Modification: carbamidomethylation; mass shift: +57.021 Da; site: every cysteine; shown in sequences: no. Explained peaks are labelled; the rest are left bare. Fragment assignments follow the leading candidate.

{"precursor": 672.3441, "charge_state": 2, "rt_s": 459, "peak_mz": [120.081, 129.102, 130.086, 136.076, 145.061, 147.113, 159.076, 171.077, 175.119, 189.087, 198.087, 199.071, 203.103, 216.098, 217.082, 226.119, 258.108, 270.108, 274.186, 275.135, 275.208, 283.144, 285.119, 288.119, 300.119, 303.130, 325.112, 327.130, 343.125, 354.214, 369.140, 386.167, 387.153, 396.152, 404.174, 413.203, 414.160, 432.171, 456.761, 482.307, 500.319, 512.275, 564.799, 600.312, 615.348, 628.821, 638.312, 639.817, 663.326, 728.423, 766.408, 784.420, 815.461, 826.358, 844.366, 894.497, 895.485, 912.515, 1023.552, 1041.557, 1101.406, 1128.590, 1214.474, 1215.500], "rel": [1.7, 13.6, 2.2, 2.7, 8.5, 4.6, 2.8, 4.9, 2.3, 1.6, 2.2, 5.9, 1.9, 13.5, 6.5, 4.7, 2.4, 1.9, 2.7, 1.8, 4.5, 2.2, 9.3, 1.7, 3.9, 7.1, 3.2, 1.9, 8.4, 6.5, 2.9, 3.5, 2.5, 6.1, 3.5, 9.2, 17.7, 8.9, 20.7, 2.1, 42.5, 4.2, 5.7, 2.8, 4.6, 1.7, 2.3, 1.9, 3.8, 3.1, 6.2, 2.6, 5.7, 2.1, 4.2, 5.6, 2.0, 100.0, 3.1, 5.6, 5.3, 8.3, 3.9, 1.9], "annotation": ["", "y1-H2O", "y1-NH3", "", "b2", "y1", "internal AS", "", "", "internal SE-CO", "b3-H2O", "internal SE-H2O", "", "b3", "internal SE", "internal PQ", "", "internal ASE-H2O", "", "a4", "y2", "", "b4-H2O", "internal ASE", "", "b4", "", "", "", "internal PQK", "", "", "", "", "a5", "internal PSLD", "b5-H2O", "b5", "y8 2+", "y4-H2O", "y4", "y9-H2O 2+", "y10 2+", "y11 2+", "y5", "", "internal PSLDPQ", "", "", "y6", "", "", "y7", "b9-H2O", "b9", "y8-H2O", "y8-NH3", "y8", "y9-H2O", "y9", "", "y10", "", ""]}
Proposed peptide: SGASEPSLDPQKK
Estimated confidence: almost certain
Modifications: none
Molecular formula: C56H94N16O22
Calculated monoisotopic mass: 1342.6729 Da
Share of listed intensity explained: 82%
Cleavages seen: 10 of 12
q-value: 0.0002
Organism: Stylophora pistillata
Precursor neutral mass: 1342.674 Da
Stretches of unproven order: S1-G2, P10-Q11

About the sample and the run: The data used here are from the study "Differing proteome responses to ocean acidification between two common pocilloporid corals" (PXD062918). This sample is of Stylophora pistillata origin. Conditions of this sample: material: whole body tissue; treatment: seawater pCO2 ~940 ppm; time: 62 days; medium: seawater at 28 C; method: Q Exactive HF, label-free. Protein digestion was performed with trypsin. Fragmentation | HCD.